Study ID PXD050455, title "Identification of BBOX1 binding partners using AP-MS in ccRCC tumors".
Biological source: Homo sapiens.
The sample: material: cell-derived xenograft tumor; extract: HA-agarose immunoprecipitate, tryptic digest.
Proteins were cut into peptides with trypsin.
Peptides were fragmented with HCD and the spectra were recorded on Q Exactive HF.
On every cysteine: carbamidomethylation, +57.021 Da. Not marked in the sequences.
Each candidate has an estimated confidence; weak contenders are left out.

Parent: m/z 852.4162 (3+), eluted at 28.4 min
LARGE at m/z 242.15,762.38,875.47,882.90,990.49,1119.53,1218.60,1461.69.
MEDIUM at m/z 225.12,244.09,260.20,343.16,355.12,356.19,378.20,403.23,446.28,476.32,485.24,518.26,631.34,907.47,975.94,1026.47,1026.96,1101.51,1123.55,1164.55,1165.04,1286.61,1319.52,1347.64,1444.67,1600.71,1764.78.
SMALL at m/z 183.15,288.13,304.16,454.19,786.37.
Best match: KVYITWPDEHYSEFQADWLK
Est. probability: 90%
Competing matches: none
Mods: none
Formula: C122H167N27O34
Monoisotopic mass: 2554.2169 Da
Precursor error: +3.9 ppm
Explained intensity: 18%
Source protein: Gamma-butyrobetaine dioxygenase (BBOX1, O75936)
Residues: 73-92
Species: Homo sapiens
Measured neutral mass: 2554.227 Da
Labelled peaks:
260.20,y2
446.28,y3
882.90,y14++
907.47,y7
975.94,y15++
1026.47,y16++
1123.55,y9
1164.55,y18++
1286.61,y10
1764.78,y14